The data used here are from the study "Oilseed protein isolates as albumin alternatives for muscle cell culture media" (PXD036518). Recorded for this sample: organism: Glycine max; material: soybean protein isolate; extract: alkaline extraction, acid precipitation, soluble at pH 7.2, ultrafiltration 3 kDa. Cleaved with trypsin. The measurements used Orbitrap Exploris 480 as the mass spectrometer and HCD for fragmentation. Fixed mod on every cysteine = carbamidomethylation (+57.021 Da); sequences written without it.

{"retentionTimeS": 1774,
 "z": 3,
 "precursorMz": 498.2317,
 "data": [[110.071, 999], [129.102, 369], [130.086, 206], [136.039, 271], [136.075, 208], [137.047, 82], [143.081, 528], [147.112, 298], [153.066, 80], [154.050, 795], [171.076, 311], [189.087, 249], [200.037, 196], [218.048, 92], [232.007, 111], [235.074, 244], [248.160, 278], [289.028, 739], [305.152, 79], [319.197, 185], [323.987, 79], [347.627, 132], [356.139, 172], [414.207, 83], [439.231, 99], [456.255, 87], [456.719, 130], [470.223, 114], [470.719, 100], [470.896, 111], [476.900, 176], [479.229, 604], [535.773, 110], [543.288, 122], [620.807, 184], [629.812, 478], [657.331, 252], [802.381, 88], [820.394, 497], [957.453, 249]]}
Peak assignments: {"y1": 147.11, "y2": 248.16, "y3": 319.20, "y4": 456.26, "y5": 543.29, "y6": 657.33, "y7": 820.39, "y8": 957.45, "y8++": 479.23, "y9++": 535.77, "y11++": 629.81, "b2": 235.07, "y1-H2O": 129.10, "y1-NH3": 130.09, "y4-NH3": 439.23, "y7-H2O": 802.38, "y8-H2O++": 470.22, "y8-NH3++": 470.72, "y11-H2O++": 620.81, "b2-CH4SO": 171.08, "precursor-CH4SO+++": 476.90, "internal-ST": 189.09, "Imm-H": 110.07, "Imm-Y": 136.08}
Proposed sequence: SM[Oxidation]STIHYNSHATK
Match confidence: 99%
Mods: oxidation on M2
Chemical formula: C62H97N19O22S
Neutral mass: 1491.673 Da
Residues the ladder does not order: S1-M2, S3-T4